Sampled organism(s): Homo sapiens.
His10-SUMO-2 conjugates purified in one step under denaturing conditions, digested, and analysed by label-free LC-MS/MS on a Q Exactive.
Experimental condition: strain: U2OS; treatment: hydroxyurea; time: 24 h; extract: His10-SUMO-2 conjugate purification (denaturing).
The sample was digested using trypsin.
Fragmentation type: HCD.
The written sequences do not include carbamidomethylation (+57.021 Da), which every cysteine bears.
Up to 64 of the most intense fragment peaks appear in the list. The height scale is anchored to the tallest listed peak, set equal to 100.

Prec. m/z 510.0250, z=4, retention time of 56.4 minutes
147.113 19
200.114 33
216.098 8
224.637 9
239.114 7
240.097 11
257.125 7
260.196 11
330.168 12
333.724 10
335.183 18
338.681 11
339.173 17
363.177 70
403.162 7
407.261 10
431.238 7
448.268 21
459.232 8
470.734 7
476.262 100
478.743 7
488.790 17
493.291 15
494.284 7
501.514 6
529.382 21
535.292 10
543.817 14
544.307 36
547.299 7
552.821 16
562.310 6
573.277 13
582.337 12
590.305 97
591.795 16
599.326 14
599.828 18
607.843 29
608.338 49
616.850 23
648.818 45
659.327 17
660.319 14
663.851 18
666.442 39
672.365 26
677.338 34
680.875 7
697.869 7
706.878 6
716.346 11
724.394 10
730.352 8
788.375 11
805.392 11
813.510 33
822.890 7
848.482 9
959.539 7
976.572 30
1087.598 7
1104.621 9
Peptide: (carb)-RYLNSQQQYFHRLLK
Estimated confidence: 0.99
Modified residues: carbamylation on the N-terminus; Molecular formula: C92H141N29O24; Mass error: +0.2 ppm; Matched intensity: 71%; Bonds covered: 13 of 14; Protein: Nuclear factor related to kappa-B-binding protein (NFRKB, Q6P4R8); Species: Homo sapiens; Order not fixed by the main ion series: R12-L13
Marked peaks: y1 = 147.113, b1 = 200.114, int(SQ) = 216.098, int(QQ) = 257.125, y2 = 260.196, b5-H2O++ = 330.168, y5++ = 333.724, a2 = 335.183, b5++ = 339.173, b2 = 363.177, y6++ = 407.261, a3 = 448.268, b3-NH3 = 459.232, b3 = 476.262, y7++ = 488.790, y4 = 529.382, y8-NH3++ = 544.307, y8++ = 552.821, a4 = 562.310, b4-NH3 = 573.277, b4 = 590.305, y9-NH3++ = 608.338, y9++ = 616.850, b5-H2O = 659.327, y5 = 666.442, y10-NH3++ = 672.365, b5 = 677.338, y10++ = 680.875, y11++ = 724.394, b6-NH3 = 788.375, b6 = 805.392, y6 = 813.510, y7-NH3 = 959.539, y7 = 976.572, y8-NH3 = 1087.598